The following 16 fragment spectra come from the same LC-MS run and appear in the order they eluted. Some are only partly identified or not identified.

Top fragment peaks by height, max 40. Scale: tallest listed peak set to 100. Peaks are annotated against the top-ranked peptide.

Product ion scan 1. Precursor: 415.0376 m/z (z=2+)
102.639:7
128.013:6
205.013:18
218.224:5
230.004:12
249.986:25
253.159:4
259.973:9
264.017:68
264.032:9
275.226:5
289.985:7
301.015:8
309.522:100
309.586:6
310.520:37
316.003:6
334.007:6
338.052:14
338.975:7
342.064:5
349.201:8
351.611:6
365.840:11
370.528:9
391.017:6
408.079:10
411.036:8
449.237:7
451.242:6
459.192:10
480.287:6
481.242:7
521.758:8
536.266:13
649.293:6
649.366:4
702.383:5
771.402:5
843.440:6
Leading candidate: no peptide assigned

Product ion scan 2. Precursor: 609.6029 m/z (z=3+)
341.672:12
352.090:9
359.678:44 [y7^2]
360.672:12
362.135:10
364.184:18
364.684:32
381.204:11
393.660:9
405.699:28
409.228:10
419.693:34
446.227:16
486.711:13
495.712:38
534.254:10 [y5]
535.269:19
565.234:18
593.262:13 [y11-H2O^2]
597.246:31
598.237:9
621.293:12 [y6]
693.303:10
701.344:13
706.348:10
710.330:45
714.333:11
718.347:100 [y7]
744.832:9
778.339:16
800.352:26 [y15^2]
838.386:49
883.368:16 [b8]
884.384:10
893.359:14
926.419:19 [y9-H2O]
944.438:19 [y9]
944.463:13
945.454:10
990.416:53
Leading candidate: NLDSGHC[Carbamidomethyl]VPEPSSSGQR
Probability: 90%
Precursor mass error: -7.9 ppm; Residues the ladder does not order: N1-L2, D3-V8, P9-E10, S13-R17

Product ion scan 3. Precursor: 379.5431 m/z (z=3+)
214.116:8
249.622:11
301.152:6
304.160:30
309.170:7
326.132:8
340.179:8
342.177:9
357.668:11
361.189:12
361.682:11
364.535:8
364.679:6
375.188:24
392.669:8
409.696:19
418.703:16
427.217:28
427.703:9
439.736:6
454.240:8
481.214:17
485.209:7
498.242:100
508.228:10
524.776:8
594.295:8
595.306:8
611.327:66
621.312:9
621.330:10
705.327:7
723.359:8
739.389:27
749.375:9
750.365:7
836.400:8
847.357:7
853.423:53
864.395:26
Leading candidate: no reliable match

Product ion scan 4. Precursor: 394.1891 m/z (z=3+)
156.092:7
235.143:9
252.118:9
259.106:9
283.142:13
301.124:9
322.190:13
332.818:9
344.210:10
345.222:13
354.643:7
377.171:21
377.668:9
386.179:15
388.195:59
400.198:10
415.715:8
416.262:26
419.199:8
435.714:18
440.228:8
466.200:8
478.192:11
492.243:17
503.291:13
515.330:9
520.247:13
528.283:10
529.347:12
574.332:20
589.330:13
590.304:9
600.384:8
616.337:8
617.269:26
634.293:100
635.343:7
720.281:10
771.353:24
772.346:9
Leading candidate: not identified

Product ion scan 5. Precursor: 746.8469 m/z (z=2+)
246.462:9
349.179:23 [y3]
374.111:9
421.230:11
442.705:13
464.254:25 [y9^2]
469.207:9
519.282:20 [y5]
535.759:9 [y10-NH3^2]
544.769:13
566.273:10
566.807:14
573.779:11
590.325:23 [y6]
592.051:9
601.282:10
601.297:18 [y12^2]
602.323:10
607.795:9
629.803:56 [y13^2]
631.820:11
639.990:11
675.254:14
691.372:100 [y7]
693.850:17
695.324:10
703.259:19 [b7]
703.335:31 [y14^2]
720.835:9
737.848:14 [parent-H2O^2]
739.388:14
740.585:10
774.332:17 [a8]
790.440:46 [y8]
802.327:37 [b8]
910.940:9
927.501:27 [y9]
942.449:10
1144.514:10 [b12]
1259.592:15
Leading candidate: SFGGGC[Carbamidomethyl]HVTAAVSSR
Probability: 99%
Precursor mass error: -6.4 ppm; Residues the ladder does not order: G4-C6, A11-V12, S13-R15

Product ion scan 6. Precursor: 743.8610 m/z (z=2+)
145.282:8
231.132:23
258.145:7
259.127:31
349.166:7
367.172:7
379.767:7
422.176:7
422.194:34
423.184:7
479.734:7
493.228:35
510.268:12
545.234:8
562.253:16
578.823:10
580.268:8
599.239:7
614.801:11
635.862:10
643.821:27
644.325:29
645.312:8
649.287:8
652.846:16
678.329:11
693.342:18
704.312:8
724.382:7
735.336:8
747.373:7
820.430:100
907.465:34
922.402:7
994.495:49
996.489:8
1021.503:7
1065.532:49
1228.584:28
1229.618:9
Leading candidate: no confident match

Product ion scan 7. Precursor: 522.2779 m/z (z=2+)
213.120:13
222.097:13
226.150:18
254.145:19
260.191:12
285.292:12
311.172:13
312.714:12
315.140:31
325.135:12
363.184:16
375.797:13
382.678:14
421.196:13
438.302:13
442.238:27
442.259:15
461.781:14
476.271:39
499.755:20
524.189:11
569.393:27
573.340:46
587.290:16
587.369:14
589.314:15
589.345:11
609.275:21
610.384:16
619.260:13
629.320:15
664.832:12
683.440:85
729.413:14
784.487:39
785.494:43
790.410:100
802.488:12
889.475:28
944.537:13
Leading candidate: no reliable match

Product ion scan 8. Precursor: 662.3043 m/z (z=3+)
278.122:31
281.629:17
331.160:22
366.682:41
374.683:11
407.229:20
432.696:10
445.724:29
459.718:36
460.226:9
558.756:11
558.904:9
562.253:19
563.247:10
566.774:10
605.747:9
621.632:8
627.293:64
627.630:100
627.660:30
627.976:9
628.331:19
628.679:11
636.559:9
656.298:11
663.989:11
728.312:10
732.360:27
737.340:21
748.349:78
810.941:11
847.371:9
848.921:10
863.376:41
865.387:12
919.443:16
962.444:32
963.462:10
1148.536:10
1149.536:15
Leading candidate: no confident match

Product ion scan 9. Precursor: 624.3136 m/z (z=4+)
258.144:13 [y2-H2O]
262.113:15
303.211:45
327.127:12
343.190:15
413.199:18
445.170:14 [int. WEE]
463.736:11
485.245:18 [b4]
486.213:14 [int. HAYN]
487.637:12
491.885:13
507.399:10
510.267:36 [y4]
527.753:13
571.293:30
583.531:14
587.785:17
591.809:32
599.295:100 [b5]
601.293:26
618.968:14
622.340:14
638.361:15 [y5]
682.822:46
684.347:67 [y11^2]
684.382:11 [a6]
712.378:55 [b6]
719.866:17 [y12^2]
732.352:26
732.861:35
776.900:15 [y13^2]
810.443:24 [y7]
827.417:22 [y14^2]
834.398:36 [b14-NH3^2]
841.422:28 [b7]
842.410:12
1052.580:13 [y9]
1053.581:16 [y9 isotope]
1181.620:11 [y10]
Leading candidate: IHAYNLETNAWEEIATKPHEK
Probability: 99%
Precursor mass error: -1.4 ppm; Residues the ladder does not order: I1-Y4, E13-I14, A15-T16, P18-K21

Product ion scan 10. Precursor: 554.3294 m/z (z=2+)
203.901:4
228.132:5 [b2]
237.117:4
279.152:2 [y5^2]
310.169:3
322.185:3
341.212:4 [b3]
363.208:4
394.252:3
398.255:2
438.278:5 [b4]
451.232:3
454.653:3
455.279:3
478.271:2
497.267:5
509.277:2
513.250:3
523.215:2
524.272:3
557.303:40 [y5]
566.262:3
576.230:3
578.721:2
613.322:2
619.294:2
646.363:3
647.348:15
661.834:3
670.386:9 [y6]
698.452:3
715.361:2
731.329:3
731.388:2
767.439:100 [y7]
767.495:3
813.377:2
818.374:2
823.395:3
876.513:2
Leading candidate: LNIPLPPTSR
Probability: 90%
Precursor mass error: -0.5 ppm; Residues the ladder does not order: L1-N2, P6-R10

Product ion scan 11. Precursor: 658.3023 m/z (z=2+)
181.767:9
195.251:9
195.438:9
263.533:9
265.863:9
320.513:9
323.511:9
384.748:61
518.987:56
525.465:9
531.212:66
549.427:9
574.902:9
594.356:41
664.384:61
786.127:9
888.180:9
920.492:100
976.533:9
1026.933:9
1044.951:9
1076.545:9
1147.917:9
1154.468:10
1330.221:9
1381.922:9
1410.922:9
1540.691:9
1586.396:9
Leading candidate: no reliable match

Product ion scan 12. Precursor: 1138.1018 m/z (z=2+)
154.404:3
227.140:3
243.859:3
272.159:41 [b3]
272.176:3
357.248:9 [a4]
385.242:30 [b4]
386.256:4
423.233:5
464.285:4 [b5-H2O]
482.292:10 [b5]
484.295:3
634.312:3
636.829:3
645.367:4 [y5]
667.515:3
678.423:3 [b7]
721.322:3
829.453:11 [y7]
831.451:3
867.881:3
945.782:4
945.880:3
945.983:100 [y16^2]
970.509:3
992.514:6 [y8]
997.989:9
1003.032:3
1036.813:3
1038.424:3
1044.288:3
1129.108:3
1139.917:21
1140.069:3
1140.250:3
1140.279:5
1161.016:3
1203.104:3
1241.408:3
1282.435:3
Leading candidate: SALIPPVEETVFYPSPYPIR
Probability: 90%
Precursor mass error: -2.0 ppm; Residues the ladder does not order: S1-L3, P6-V7, E8-F12, P14-S15, P16-R20

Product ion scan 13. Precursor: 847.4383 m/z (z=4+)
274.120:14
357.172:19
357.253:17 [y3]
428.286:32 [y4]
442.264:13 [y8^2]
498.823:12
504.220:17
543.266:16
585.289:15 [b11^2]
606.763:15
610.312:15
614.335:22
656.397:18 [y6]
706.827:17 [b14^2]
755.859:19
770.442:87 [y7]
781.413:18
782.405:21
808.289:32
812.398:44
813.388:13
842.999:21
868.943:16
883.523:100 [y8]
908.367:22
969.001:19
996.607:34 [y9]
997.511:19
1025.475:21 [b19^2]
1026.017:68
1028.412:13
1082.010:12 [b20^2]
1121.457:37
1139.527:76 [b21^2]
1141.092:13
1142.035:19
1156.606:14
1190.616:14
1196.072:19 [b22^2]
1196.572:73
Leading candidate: DSQKPTSPLQSAGDHLEEELDLLLNLDAPIK
Probability: 90%
Precursor mass error: -0.4 ppm; Residues the ladder does not order: D1-S11, A12-D14, H15-E19, L26-D27, P29-K31

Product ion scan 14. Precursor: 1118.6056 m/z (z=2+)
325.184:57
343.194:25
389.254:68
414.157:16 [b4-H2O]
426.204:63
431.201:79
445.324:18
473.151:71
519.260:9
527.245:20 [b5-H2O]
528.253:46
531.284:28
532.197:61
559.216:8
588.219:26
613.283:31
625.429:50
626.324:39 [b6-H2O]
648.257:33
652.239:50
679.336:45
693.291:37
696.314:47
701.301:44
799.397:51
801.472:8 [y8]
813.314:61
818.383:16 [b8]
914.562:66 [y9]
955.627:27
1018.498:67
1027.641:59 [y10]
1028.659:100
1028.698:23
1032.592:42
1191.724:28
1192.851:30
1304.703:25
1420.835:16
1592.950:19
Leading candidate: NTSELVSSEVYLLSALAALQK
Probability: 60%
Competing matches: something else - 40%

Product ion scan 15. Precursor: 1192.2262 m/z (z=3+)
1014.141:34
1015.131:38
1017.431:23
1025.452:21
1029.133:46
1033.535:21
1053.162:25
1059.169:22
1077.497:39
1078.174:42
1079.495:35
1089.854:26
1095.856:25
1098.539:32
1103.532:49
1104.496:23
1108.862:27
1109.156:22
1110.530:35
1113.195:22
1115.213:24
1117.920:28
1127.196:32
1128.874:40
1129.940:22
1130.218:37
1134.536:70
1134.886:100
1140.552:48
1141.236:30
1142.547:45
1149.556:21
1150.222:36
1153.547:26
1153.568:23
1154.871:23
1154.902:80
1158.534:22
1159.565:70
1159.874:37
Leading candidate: unidentified

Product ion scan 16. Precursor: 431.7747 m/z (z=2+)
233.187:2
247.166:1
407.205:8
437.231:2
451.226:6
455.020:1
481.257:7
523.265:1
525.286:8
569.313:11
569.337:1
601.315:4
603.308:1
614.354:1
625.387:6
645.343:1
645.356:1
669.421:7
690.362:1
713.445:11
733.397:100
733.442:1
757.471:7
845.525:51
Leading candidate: unassigned

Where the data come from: The sample was obtained from Homo sapiens. The study asks which C-terminal tail residues of glucagon-family class B1 GPCRs (GCGR, GIPR, GLP-1R) become phosphorylated after agonist stimulation. In this bottom-up dataset, HEK293-derived cells transiently expressing FLAG-tagged GCGR or GIPR were stimulated for 10 min with 1 µM native peptide agonist or DMSO vehicle. In a further GCGR experiment, cells were treated with a biotinylated agonist or antagonist and the receptor was enriched on streptavidin. Receptors were immunoprecipitated or enriched and digested with trypsin for phosphopeptide quantification. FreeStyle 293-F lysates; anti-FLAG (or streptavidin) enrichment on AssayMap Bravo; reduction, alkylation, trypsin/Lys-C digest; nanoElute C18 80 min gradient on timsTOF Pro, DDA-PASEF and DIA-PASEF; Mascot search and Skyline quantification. Experimental condition: strain: FreeStyle 293-F; material: cells; treatment: biotinylated GCGR agonist; dose: 1 µM; time: 10 min. Digestion: trypsin.